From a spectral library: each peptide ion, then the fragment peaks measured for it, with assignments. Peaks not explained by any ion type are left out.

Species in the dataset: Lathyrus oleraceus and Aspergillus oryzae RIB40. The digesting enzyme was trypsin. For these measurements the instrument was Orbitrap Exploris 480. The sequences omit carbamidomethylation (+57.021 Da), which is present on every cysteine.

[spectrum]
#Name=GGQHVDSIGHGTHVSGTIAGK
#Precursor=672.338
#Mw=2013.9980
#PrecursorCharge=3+
129.102  58% [y1-18]
130.086  27% [y1-17]
147.113  50% [y1]
186.124  25% [y2-18]
204.134  100% [y2]
237.134  16% [int HV]
275.171  76% [y3]
352.172  46% [a4]
380.168  53% [b4]
435.246  22% [y9^2]
451.241  26% [a5]
479.235  44% [b5]
582.810  17% [y12^2]
591.640  37% [y18^3]
591.973  56% [y18^3 isotope]
594.263  19% [b6]
611.319  20% [y13^2]
642.299  31% [b13^2]
666.341  35% [prec-18^3]
666.670  64% [prec-17^3]
691.833  17% [b14^2]
711.381  17% [y15^2]
732.427  35% [y8]
768.893  55% [y16^2]
769.393  59% [y16^2 isotope]
805.376  49% [b17-18^2]
814.384  29% [b17^2]
818.426  46% [y17^2]
818.927  54% [y17^2 isotope]
851.400  23% [b9]
862.420  18% [b18-17^2]
869.486  27% [y9]
886.957  25% [y18^2]
887.456  30% [y18^2 isotope]
906.442  16% [b19^2]
1027.556  26% [y11]
Probability: 99%

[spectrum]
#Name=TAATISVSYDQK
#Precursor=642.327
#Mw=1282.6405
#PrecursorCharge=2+
129.103  17% [y1-18]
136.076  19% [immonium Y]
145.097  84% [a2]
147.113  25% [y1]
173.092  100% [b2]
244.129  36% [b3]
275.172  26% [y2]
327.166  40% [b4-18]
345.176  23% [b4]
640.299  24% [y5]
739.366  15% [y6]
826.397  50% [y7]
Probability: 99%